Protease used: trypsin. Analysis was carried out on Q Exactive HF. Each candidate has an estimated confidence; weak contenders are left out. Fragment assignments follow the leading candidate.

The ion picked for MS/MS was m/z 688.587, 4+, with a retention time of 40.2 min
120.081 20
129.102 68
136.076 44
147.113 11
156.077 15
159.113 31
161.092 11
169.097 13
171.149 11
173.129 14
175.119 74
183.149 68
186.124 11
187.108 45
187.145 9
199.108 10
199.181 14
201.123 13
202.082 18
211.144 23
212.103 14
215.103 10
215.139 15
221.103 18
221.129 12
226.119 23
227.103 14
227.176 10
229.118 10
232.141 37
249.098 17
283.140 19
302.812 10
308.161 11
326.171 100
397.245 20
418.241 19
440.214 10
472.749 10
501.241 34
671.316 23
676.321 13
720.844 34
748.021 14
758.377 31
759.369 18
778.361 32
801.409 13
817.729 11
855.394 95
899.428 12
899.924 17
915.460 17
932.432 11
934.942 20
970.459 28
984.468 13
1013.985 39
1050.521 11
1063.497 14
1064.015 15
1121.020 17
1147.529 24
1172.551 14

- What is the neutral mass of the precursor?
  Taking the proton mass 1.00728 off the m/z and then multiplying by 4 gives 2750.319 Da.

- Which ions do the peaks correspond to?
  m/z 159.113: a2
m/z 169.097: b2-H2O
m/z 175.119: y1
m/z 187.108: b2
m/z 212.103: internal GGP
m/z 283.140: b3-H2O
m/z 326.171: internal PLD
m/z 440.214: internal NPLD
m/z 501.241: y5
m/z 671.316: y13^2
m/z 676.321: y20^3
m/z 720.844: y14^2
m/z 778.361: y15^2
m/z 817.729: y24^3
m/z 855.394: y8
m/z 899.428: y17^2
m/z 899.924: y17^2+i
m/z 934.942: y18^2
m/z 970.459: y19^2
m/z 1013.985: y20^2
m/z 1050.521: b11-H2O
m/z 1063.497: y21^2
m/z 1121.020: y22^2

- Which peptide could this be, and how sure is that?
  VSNPLDVSAANKDVSGARDPQEGGPDR (prob. 99%)

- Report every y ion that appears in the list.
  y1, y5, y8, y13, y14, y15, y17, y18, y19, y20, y21, y22 and y24.